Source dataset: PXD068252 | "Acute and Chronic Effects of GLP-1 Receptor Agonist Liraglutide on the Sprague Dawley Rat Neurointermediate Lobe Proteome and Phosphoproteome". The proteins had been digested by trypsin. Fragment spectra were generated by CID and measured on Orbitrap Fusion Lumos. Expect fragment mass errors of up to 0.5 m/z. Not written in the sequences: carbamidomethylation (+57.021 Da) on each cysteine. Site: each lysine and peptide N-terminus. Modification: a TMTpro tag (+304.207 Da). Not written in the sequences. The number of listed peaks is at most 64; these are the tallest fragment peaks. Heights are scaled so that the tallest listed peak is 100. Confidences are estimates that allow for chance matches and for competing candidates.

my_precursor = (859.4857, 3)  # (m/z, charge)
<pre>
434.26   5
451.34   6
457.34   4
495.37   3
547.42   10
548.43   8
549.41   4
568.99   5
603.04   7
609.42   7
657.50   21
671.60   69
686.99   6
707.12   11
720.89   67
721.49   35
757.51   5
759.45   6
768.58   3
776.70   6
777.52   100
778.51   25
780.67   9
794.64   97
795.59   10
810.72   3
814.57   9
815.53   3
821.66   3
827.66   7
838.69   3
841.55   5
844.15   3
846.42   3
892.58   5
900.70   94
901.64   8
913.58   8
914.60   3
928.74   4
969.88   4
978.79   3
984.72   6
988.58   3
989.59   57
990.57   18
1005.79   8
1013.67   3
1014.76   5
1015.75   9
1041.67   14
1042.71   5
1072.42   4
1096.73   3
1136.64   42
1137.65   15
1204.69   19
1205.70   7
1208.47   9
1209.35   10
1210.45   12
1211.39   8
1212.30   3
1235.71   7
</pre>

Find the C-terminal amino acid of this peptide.
Lysine, K.

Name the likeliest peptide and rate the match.
ELPLGVQYHVFPDPAGTK (very strong)

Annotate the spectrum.
y5 = 777.52; b11^2 = 794.64; b13^2 = 900.70; b9^2 = 671.60; b10^2 = 720.89; y7 = 989.59; y8 = 1136.64; y5 isotope = 778.51; b8 = 1204.69; y7 isotope = 990.57; y8 isotope = 1137.65; b7 = 1041.67; b2 = 547.42; b5 = 814.57; y16^2 = 1015.75; b6 = 913.58; y3 = 609.42; b8 isotope = 1205.70; y9 = 1235.71; y10^2 = 686.99; y1 = 451.34; b15^2 = 984.72; b4 = 757.51; b7 isotope = 1042.71; y6 = 892.58; b1 = 434.26; y11^2 = 768.58; b6 isotope = 914.60; b5 isotope = 815.53